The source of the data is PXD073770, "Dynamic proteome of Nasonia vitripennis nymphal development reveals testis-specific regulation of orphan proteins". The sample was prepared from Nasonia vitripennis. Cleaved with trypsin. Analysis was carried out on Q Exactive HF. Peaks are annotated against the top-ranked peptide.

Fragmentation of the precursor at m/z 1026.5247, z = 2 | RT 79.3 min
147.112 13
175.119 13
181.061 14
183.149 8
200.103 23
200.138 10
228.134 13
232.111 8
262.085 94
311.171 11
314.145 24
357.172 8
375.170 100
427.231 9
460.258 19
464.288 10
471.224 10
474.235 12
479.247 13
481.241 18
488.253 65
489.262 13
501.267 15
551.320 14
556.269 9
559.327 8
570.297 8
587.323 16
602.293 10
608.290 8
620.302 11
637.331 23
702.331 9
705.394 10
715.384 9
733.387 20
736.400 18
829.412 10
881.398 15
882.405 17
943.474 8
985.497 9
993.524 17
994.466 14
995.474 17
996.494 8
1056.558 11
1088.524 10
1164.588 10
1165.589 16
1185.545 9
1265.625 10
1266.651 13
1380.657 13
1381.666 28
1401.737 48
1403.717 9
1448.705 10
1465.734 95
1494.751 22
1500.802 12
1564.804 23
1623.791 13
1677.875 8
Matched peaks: {"147.11": "y1 +K", "481.24": "y4 +YNG", "637.33": "y6 +GV", "736.40": "y7 +V", "1465.73": "y14", "1564.80": "y15 +V", "1677.88": "y16 +I", "262.09": "b2 +NM[Oxidation]", "375.17": "b3 +I", "488.25": "b4 +I", "587.32": "b5 +V", "620.30": "y6-NH3", "1401.74": "y14-CH4SO", "1448.71": "y14-NH3", "1500.80": "y15-CH4SO", "311.17": "b3-CH4SO", "471.22": "b4-NH3", "570.30": "b5-NH3", "460.26": "a4", "559.33": "a5"}
Match: NM[Oxidation]IIVPEM[Oxidation]VGSIVGVYNGK [99%]
Mods: oxidation on M2 and oxidation on M8
Chemical formula: C90H150N22O28S2
Backbone bonds with an ion: 8 of 18
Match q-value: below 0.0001
From protein: 40S ribosomal protein S15 (100113507, A0A7M7LL64)
Taxon: Nasonia vitripennis
Order taken from the database: N1-M2, P6-I12, G14-V15, Y16-G18
Probably co-isolated: AQNLEIDTGIISWESSSAK (2+), giving b2 200.10, b3 314.15, b4 427.23, y5 479.25, b5 556.27, y6 608.29, y8 881.40, y11 1164.59, y13 1380.66